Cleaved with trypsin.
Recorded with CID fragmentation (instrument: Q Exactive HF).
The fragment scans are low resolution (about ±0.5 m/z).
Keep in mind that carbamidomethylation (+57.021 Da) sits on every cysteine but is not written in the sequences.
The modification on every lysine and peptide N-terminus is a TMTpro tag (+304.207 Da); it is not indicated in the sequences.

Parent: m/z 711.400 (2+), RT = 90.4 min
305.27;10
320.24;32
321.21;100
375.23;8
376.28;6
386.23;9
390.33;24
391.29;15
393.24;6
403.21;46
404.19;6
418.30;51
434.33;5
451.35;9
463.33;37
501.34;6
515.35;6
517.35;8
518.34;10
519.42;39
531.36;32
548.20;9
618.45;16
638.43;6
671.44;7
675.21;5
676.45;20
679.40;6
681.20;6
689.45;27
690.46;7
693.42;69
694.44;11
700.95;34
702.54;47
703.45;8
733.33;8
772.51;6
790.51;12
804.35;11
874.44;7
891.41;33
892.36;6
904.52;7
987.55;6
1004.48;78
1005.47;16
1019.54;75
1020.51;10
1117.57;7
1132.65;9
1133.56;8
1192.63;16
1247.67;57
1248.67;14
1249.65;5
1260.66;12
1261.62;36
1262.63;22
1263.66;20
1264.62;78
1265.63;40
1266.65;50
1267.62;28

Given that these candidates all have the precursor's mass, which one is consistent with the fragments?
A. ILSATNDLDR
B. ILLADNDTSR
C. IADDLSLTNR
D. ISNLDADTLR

A, namely ILSATNDLDR. The number of matched b and y ions is 15 for A, 5 for B, 6 for C and 4 for D.

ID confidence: very strong
Identified fragments: y(3) = 403.21 | y(4) = 518.34 | y(6) = 733.33 | y(7) = 804.35 | y(8) = 891.41 | y(9) = 1004.48 | b(1) = 418.30 | b(2) = 531.36 | b(3) = 618.45 | b(4) = 689.45 | b(5) = 790.51 | b(6) = 904.52 | b(7) = 1019.54 | b(8) = 1132.65 | b(9) = 1247.67 | y(3)-NH3 = 386.23 | y(8)-NH3 = 874.44 | y(9)-NH3 = 987.55 | b(4)-H2O = 671.44 | b(5)-H2O = 772.51 | a(1) = 390.33 | prec-H2O²⁺ = 702.54 | y(3) 13C = 404.19 | b(4) 13C = 690.46 | y(8) 13C = 892.36 | y(9) 13C = 1005.47 | b(7) 13C = 1020.51 | b(8) 13C = 1133.56 | b(9) 13C = 1248.67